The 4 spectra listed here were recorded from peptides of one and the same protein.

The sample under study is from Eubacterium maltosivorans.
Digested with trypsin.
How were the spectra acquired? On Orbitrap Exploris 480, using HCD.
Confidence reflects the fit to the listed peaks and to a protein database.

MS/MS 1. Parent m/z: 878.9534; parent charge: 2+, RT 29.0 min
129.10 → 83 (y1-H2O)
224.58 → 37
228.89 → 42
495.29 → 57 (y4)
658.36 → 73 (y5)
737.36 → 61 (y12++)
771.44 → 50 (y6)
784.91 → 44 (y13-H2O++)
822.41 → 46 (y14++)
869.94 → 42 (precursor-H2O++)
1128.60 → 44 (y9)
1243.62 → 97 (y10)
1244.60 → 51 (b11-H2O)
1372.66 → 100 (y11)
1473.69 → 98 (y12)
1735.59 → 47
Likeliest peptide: LGLTEDDLELYGKYK
Estimated confidence: 99%

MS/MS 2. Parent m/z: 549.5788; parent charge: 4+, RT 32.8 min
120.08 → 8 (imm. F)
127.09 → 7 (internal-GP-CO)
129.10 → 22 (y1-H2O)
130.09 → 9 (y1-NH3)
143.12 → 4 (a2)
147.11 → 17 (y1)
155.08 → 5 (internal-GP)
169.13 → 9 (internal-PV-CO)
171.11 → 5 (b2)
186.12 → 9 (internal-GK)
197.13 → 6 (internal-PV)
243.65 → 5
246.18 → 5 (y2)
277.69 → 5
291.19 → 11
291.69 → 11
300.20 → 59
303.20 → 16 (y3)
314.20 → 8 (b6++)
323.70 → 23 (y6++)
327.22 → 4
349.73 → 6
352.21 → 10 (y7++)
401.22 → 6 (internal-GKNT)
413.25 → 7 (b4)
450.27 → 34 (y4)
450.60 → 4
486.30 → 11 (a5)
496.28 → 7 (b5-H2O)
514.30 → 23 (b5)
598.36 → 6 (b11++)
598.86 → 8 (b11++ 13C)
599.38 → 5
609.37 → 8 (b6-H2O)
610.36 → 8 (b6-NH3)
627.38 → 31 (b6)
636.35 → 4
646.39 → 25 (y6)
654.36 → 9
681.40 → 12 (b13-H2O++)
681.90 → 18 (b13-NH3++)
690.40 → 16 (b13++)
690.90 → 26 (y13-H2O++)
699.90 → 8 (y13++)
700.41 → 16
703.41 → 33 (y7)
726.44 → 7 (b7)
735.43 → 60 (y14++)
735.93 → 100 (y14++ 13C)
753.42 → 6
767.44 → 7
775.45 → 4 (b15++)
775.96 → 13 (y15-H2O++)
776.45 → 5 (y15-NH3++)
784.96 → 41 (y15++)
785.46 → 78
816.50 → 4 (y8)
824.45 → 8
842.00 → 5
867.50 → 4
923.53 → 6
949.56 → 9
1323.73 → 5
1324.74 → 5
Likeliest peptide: LGKNTLVALREPSLGPVFGVK
Estimated confidence: 99%

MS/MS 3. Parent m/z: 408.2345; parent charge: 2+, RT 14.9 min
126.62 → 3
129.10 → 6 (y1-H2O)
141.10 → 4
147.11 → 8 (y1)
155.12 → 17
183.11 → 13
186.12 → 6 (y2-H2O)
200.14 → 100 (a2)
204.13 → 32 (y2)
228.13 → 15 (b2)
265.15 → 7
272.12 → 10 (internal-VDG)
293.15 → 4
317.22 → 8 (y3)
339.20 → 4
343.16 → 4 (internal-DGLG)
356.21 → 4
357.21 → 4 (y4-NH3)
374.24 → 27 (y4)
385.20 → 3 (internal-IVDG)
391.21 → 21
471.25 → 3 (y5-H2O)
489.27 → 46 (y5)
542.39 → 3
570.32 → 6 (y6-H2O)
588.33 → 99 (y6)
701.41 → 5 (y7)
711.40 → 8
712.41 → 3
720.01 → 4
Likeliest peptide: NIVDGLGK
Estimated confidence: 99%

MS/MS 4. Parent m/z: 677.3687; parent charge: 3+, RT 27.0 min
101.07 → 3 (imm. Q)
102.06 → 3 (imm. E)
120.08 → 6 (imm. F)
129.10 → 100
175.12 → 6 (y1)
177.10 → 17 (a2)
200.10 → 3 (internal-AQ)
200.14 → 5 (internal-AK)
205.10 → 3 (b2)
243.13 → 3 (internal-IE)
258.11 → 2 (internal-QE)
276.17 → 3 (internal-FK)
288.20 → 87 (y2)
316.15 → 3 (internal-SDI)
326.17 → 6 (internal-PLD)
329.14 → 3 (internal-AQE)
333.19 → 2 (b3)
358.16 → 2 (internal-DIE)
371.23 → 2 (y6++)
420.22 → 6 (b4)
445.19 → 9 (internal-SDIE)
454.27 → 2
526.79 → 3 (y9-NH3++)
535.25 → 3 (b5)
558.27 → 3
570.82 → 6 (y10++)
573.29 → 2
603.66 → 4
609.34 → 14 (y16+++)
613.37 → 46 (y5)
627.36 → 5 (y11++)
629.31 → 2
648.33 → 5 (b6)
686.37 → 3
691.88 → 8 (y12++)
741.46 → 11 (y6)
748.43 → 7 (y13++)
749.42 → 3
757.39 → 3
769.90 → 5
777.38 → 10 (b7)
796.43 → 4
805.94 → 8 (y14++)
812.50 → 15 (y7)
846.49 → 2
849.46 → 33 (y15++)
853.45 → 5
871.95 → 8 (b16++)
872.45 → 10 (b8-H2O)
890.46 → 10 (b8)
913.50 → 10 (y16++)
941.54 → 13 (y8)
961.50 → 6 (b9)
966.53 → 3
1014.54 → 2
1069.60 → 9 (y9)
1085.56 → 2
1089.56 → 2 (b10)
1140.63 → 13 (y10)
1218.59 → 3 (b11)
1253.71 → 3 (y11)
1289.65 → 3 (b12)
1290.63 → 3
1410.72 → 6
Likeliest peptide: GFKSDIEIAQEAKPLDIR
Estimated confidence: 99%

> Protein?
Formate--tetrahydrofolate ligase (fhs, A0A4P9C900).

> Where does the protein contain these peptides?
GFKSDIEIAQEAKPLDIR (2-19), LGLTEDDLELYGKYK (25-39), LGKNTLVALREPSLGPVFGVK (86-106), NIVDGLGK (177-184).

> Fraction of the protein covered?
62 of 559 residues, which is 11%.